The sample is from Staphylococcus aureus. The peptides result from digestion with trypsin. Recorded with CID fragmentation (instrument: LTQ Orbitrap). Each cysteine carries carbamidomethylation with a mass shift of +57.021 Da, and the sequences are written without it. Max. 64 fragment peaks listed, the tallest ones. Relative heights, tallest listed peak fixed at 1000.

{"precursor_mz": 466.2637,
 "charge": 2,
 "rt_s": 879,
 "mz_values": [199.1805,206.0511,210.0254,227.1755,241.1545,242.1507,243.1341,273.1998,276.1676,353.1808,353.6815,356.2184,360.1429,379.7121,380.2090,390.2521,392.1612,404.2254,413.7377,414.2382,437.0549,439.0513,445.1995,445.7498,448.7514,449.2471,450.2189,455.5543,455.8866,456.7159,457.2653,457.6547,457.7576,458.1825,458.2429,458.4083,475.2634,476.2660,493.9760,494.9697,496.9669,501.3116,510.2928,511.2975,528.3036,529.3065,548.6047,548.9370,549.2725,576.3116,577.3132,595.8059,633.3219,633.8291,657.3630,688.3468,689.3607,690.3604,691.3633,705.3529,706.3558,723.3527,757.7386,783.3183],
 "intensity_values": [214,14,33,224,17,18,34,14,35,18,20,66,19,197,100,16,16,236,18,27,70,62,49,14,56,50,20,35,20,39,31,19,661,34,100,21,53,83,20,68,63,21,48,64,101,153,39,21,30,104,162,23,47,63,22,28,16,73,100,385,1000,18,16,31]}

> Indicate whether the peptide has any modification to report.
No, nothing to report.

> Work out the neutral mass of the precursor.
With 1.00728 as the proton mass, (m/z − 1.00728) × 2 = 930.513 Da.

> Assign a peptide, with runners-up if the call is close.
LIETAGATR
Est. probability: 0.98

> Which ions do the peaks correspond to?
[(276.1676, "y2"), (404.2254, "y4"), (475.2634, "y5"), (576.3116, "y6"), (705.3529, "y7"), (353.1808, "y7++"), (227.1755, "b2"), (356.2184, "b3"), (457.2653, "b4"), (528.3036, "b5"), (510.2928, "b5-H2O"), (199.1805, "a2"), (243.1341, "int(IE)")]

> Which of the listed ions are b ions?
b2, b3, b4 and b5.

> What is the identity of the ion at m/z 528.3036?
The peak at m/z 528.3036 belongs to b5, i.e. the first 5 residues (LIETA), charge 1+.